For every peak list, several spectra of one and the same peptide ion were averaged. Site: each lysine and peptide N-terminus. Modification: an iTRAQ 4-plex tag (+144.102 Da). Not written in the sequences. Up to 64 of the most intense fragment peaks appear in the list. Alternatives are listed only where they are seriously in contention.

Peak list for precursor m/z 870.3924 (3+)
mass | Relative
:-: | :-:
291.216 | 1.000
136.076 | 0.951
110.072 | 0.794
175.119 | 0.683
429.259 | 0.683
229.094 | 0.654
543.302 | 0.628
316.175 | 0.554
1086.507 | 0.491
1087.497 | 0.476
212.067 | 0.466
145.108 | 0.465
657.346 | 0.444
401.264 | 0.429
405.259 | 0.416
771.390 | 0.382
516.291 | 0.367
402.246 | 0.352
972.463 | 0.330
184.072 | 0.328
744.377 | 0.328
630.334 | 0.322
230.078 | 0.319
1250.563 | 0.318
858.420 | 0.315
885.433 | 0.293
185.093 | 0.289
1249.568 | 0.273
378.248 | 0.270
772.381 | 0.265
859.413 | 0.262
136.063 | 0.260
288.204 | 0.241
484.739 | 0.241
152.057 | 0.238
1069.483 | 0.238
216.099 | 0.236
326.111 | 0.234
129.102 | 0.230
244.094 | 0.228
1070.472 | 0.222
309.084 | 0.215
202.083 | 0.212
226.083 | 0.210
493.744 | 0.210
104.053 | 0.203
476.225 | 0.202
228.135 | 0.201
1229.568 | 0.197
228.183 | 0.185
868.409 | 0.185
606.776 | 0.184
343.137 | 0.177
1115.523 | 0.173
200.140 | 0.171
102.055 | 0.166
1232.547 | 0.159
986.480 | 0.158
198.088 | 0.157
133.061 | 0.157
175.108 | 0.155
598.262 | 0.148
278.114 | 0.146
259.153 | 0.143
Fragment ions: 102.055 imm. E, 104.053 imm. M, 136.076 imm. Y, 145.108 whole tag, 175.119 y1+, 198.088 NT-H2O internal, 200.140 NI-CO internal, 216.099 NT internal, 226.083 EN-H2O internal, 228.135 NI internal, 229.094 NN internal, 244.094 EN internal, 278.114 YN internal, 288.204 y2+, 316.175 b2+, 343.137 NNN internal, 401.264 a3+, 402.246 y3+, 429.259 b3+, 516.291 y4+, 543.302 b4+, 630.334 y5+, 657.346 b5+, 744.377 y6+, 771.390 b6+, 772.381 b6+ isotope, 858.420 y7+, 859.413 y7+ isotope, 868.409 b7-NH3+, 885.433 b7+, 972.463 y8+, 986.480 b8+, 1069.483 y9-NH3+, 1070.472 y9-NH3+ isotope, 1086.507 y9+, 1087.497 y9+ isotope, 1115.523 b9+, 1229.568 b10+, 1232.547 y10-NH3+, 1249.568 y10+, 1250.563 y10+ isotope
Possible identities:
- GNINNNNTENMYNNNNNNNIR | 99%
Calculated mass: 2608.1555 Da

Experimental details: Derived from Plasmodium falciparum. Precursor fragmentation: HCD.